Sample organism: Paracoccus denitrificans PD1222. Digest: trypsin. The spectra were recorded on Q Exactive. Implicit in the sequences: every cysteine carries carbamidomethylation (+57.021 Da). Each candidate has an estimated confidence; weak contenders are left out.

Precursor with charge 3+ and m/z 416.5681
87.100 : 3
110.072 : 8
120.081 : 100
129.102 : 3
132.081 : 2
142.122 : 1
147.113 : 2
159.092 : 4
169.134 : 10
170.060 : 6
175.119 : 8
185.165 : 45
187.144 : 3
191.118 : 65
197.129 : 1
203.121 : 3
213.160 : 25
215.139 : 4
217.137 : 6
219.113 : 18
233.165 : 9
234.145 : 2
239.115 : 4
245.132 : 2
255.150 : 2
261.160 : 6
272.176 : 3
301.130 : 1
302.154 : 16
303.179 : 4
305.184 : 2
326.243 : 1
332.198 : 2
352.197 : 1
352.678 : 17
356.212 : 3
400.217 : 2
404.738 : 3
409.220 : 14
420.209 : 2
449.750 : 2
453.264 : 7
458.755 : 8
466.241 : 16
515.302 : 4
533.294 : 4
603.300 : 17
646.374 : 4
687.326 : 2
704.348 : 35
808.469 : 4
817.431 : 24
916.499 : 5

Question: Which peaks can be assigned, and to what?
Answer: y1 (175.119), y2 (303.179), y3 (466.241), y4 (603.300), y4++ (302.154), y5 (704.348), y5++ (352.678), y6 (817.431), y6++ (409.220), y7 (916.499), y7++ (458.755), y8++ (515.302), b2 (219.113), b3 (332.198), y5-NH3 (687.326), y6-H2O++ (400.217), y7-H2O++ (449.750), a2 (191.118), int. LV-CO (185.165), int. IT-CO (187.144), int. IT-H2O (197.129), int. LV (213.160), int. IT (215.139), int. FL-CO (233.165), int. TH (239.115), int. FL (261.160), int. HY (301.130), int. LVI (326.243), int. ITH (352.197), imm(H) (110.072), imm(F) (120.081)

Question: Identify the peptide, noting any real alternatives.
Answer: AFLVITHYQR
Estimated confidence: confident
Likely also present: WLIDASK, 2+, precursor 416.73. Ions: y1 (147.113), y2 (234.145), y3 (305.184), y4 (420.209), y5 (533.294), y6 (646.374)